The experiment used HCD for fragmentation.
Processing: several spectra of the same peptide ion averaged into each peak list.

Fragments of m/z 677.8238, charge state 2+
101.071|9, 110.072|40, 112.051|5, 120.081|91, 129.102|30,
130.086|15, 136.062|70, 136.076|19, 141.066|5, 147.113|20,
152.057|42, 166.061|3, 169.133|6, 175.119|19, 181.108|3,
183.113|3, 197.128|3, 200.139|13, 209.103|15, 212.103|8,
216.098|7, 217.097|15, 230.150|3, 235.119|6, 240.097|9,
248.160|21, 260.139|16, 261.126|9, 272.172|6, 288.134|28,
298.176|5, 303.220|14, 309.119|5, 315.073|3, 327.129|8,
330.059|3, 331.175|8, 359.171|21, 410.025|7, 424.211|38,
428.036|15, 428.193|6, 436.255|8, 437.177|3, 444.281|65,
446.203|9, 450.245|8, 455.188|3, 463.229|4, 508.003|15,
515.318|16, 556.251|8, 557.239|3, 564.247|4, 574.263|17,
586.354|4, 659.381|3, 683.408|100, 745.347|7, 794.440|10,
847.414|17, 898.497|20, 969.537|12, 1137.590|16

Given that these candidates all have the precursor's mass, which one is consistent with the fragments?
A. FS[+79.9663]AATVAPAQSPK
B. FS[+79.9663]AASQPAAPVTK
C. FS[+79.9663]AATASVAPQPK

Answer: B, FS[+79.9663]AASQPAAPVTK. For the b and y ions, the match counts are 4 for A, 9 for B and 4 for C.

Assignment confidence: near certain
Fragment assignments: y1 (147.113), y2 (248.160), y4 (444.281), y5 (515.318), y6 (586.354), y7 (683.408), y9 (898.497), y10 (969.537), b2 (315.073), y1-H2O (129.102), y1-NH3 (130.086), y2-H2O (230.150), y8-NH3 (794.440), b2-H3PO4 (217.097), b3-H3PO4 (288.134), b4-H3PO4 (359.171), b5-H3PO4 (446.203), b6-H3PO4 (574.263), internal PV-CO (169.133), internal PV (197.128), internal SQ (216.098), internal PVT (298.176), internal PAAPV (436.255), imm Q (101.071), imm F (120.081)